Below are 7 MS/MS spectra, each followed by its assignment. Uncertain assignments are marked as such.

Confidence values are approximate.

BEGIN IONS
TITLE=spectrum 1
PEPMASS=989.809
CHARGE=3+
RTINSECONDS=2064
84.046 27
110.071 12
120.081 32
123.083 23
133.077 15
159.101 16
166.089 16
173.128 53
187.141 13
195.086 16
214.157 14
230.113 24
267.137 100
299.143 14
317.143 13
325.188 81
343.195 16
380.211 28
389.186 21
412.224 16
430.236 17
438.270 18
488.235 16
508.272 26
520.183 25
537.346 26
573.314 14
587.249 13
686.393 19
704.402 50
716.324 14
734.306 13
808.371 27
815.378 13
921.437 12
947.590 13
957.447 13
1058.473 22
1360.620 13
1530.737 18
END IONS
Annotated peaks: 267.137 = y2+ | 325.188 = int. PVQ | 173.128 = a2+ | 704.402 = y6+ | 120.081 = imm F | 380.211 = y3+ | 84.046 = imm E-H2O | 508.272 = y4+ | 230.113 = int. QT | 686.393 = y6-H2O+ | 1530.737 = b14+ | 430.236 = b4+ | 166.089 = y1+ | 412.224 = b4-H2O+ | 716.324 = b13++ | 1360.620 = b12+
Call: LSQTSNVDKEEEAVTIEM[+15.9949]NEPVQLTF
Confidence: probable
PTMs: oxidation on M18 | Molecular formula: C126H203N31O49S | Cleavage: one end was not made by the enzyme

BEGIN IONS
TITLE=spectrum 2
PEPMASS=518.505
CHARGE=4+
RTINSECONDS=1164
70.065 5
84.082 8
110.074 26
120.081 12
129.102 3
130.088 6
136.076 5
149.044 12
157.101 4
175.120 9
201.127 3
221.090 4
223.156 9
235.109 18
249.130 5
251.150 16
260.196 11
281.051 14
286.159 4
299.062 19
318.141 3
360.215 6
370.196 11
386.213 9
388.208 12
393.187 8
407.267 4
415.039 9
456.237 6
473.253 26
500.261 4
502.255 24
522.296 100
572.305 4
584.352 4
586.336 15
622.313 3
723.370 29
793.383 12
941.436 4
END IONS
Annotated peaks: 110.074 = imm H | 473.253 = y4+ | 502.255 = b4+ | 251.150 = b2+ | 586.336 = y5+ | 388.208 = b3+ | 120.081 = imm F | 370.196 = b3-H2O+ | 175.120 = y1+ | 223.156 = a2+ | 386.213 = y3+ | 360.215 = a3+ | 70.065 = imm P | 941.436 = b9-NH3+
Call: HLHNPSSGQNFQHLSPNR picked at isotope +1
Confidence: outside chance
Other possibilities: HLHNPSSGQNFQ[+0.9840]HLSPNR (outside chance); HLHNPSSGQN[+0.9840]FQHLSPNR (outside chance); HLHNPSSGQ[+0.9840]NFQHLSPNR (outside chance)
Deamidation and a 13C precursor both add about 1 Da.

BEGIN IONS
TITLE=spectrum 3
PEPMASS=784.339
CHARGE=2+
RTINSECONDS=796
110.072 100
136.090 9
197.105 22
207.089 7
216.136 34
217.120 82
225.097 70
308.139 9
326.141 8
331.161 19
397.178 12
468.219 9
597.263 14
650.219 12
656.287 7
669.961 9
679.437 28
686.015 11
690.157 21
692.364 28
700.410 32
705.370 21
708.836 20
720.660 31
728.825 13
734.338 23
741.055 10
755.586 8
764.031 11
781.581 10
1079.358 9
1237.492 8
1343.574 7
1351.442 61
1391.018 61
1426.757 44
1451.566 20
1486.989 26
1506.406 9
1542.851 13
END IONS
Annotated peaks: 110.072 = imm H | 217.120 = y2+ | 225.097 = b2+ | 197.105 = a2+ | 331.161 = y3+ | 597.263 = b6+ | 397.178 = b4+ | 468.219 = b5+ | 308.139 = b3-H2O+ | 1237.492 = b12+ | 326.141 = b3+ | 207.089 = b2-H2O+ | 1343.574 = y13+
Call: HSTAAEESEHSANPT
Confidence: secure
PTMs: none | Molecular formula: C62H94N20O28 | Cleavage: one end was not made by the enzyme

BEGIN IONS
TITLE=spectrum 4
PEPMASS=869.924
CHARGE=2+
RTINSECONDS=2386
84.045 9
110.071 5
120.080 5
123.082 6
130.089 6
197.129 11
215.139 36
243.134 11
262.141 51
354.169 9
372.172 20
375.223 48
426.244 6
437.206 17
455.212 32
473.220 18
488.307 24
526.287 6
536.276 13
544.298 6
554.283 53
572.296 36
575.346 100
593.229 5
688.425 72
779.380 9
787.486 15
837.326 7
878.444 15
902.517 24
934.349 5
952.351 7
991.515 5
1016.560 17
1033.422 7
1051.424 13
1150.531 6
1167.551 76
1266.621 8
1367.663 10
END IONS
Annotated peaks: 575.346 = y5+ | 1167.551 = y10+ | 688.425 = y6+ | 554.283 = b5-H2O+ | 262.141 = y2+ | 375.223 = y3+ | 215.139 = a2+ | 572.296 = b5+ | 455.212 = b4-H2O+ | 902.517 = y8+ | 488.307 = y4+ | 372.172 = b3+ | 473.220 = b4+ | 1016.560 = y9+ | 787.486 = y7+ | 1051.424 = b9+ | 243.134 = b2+ | 1367.663 = y12+ | 84.045 = imm E-H2O | 354.169 = b3-H2O+ | 1266.621 = y11+ | 952.351 = b8+ | 837.326 = b7+ | 1033.422 = b9-H2O+ | 130.089 = y1-NH3+ | 544.298 = a5+ | 1150.531 = y10-NH3+ | 934.349 = b8-H2O+
Call: ELETVC[+47.9847]NDVLSLLDK
Confidence: probable
PTMs: trioxidation on C6 | Molecular formula: C72H123N17O30S

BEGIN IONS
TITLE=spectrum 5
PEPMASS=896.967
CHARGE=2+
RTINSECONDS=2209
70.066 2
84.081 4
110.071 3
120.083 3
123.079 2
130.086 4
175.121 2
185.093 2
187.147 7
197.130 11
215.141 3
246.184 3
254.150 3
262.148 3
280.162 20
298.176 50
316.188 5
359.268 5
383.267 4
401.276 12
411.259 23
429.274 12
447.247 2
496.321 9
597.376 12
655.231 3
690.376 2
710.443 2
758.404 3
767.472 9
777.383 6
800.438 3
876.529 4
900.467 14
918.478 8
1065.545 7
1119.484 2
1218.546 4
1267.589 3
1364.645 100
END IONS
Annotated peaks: 1364.645 = y12+ | 298.176 = b3-H2O+ | 411.259 = b4-H2O+ | 900.467 = y8-H2O+ | 597.376 = y5+ | 429.274 = b4+ | 401.276 = a4+ | 197.130 = b2-H2O+ | 496.321 = y4+ | 767.472 = y7+ | 918.478 = y8+ | 187.147 = a2+ | 1065.545 = y9+ | 316.188 = b3+ | 359.268 = y3+ | 130.086 = y1-NH3+ | 84.081 = imm K-NH3 | 120.083 = imm F | 215.141 = b2+ | 1267.589 = y11+ | 246.184 = y2+ | 110.071 = imm H | 185.093 = int. PS | 70.066 = imm P
Call: LTTLPSDFC[+47.9847]GLTHLVK
Confidence: probable
PTMs: trioxidation on C9 | Molecular formula: C79H129N19O26S

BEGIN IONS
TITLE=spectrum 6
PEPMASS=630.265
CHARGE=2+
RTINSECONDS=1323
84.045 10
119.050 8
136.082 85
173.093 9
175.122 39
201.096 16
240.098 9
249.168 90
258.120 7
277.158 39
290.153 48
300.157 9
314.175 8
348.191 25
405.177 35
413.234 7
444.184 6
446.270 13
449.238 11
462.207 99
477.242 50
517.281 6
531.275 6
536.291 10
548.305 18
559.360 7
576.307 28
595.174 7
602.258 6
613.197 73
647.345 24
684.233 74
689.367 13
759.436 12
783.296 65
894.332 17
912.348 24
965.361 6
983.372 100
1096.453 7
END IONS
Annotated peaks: 983.372 = y9+ | 462.207 = y4+ | 684.233 = y6+ | 613.197 = y5+ | 783.296 = y7+ | 477.242 = b4+ | 290.153 = y2+ | 175.122 = y1+ | 277.158 = b2+ | 405.177 = y3+ | 576.307 = b5+ | 348.191 = b3+ | 912.348 = y8+ | 647.345 = b6+ | 894.332 = y8-H2O+ | 84.045 = imm E-H2O | 300.157 = int. AEV | 314.175 = int. LAE | 1096.453 = y10+ | 595.174 = y5-H2O+ | 444.184 = y4-H2O+ | 965.361 = y9-H2O+
Call: YLAEVAC[+47.9847]GDDR
Confidence: probable
PTMs: trioxidation on C7 | Molecular formula: C50H78N14O22S

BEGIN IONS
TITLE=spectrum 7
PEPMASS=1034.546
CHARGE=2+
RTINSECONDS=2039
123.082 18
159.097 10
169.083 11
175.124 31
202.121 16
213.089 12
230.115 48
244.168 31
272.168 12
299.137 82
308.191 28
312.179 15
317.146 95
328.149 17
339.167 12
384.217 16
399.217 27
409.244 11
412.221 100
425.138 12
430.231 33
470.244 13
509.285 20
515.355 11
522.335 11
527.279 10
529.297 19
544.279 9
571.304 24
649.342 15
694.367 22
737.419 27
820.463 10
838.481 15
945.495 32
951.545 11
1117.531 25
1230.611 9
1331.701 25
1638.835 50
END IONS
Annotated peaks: 412.221 = b4-H2O+ | 317.146 = b3+ | 299.137 = b3-H2O+ | 1638.835 = y15+ | 230.115 = b2+ | 430.231 = b4+ | 945.495 = y8+ | 399.217 = y3+ | 737.419 = b7+ | 1117.531 = y10+ | 571.304 = y5+ | 202.121 = a2+ | 312.179 = y2+ | 838.481 = b8+ | 470.244 = y4+ | 213.089 = b2-NH3+ | 409.244 = int. PPIT | 951.545 = b9+ | 527.279 = b5+ | 820.463 = b8-H2O+ | 1230.611 = y11+
Call: TQSLPPITLGN[+0.9840]NFLTASHR
Confidence: probable
PTMs: deamidation on N11 | Molecular formula: C91H146N26O29

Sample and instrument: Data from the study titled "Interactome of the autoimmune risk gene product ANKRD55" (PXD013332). The sample derives from Homo sapiens. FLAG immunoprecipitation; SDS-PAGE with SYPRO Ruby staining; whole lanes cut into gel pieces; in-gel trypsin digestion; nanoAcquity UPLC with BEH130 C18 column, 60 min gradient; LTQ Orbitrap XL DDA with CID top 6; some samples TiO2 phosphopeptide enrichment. Digest: trypsin. Fragmentation type: CID.